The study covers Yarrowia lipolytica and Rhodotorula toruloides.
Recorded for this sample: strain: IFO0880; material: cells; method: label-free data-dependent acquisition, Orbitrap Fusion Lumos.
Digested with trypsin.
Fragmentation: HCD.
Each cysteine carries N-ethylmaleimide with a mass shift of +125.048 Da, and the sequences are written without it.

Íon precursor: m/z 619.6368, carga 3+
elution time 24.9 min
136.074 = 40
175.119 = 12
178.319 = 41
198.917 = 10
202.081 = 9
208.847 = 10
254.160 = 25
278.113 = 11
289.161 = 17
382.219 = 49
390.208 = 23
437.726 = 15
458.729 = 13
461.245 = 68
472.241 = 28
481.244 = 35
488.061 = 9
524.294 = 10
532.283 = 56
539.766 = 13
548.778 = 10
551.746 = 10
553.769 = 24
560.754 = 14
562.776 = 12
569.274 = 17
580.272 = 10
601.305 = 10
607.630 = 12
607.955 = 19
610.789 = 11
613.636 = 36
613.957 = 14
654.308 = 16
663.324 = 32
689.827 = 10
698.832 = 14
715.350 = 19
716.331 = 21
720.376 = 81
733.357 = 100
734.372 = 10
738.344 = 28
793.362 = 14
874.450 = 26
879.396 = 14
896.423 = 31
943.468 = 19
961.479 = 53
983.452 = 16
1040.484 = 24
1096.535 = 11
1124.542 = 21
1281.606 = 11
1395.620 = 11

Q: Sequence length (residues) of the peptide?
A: Number of residues: 19.

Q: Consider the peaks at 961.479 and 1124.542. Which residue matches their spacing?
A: That is a gap of 163.063, so it matches tyrosine (Y) (residue mass 163.063).

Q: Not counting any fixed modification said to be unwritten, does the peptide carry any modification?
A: No, none.

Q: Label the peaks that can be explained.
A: 175.119 is y_1, 289.161 is y_3, 390.208 is y_4, 461.245 is y_5, 532.283 is y_6, 733.357 is y_8, 896.423 is y_9, 983.452 is y_10, 738.344 is y_16++, 254.160 is b_2, 382.219 is b_3, 720.376 is b_7, 874.450 is b_9, 437.726 is b_9++, 961.479 is b_10, 481.244 is b_10++, 1124.542 is b_11, 562.776 is b_11++, 698.832 is b_14++, 601.305 is y_7-H2O, 715.350 is y_8-H2O, 716.331 is y_8-NH3, 879.396 is y_9-NH3, 560.754 is y_12-NH3++, 793.362 is y_17-H2O++, 943.468 is b_10-H2O, 472.241 is b_10-H2O++, 553.769 is b_11-H2O++, 610.789 is b_12-H2O++, 654.308 is b_13-H2O++, 613.636 is precursor-H2O+++, 613.957 is precursor-NH3+++, 202.081 is int NS, 278.113 is int YN, 136.074 is imm Y

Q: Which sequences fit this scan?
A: RPQPPSGPGSYNSAATGGR - 99%

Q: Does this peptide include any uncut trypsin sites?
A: No missed cleavages.

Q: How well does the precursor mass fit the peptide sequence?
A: That is an error of -2.1 ppm, since the calculated m/z is 619.6381.